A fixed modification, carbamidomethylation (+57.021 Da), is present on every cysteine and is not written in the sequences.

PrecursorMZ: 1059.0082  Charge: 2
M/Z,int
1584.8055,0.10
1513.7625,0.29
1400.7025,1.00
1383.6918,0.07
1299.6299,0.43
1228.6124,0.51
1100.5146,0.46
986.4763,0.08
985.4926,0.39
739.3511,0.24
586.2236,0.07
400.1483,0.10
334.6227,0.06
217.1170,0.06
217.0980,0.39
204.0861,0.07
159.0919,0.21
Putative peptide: WSDGSAITAKDFVYSWQR (prob. 90%)
Modifications: none | Chemical formula: C97H137N25O29 | Calculated monoisotopic mass: 2116.0014 Da | Matched intensity: 83% | Cleavages seen: 8 of 17 | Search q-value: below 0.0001 | Protein match: Peptide ABC transporter substrate-binding protein (IGS65_006550, A0AAX1K1D8) | Protein positions: 108-125 | Organism: Streptococcus mutans | Neutral mass: 2116.002 Da
Explained peaks: W immonium 159.0919, b6-18 586.2236, y5 739.3511, y7 985.4926, y8 1100.5146, y9 1228.6124, y10 1299.6299, y11-17 1383.6918, y11 1400.7025, y12 1513.7625, y13 1584.8055

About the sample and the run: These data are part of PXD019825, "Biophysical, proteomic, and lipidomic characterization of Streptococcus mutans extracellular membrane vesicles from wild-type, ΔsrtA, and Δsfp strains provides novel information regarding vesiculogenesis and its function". The sample is from Streptococcus mutans serotype C. Sample conditions: material: cytoplasmic membrane; medium: Terleckyj defined medium; genotype: srtA deletion. The enzyme used for digestion was trypsin. Acquisition instrument: Q Exactive HF.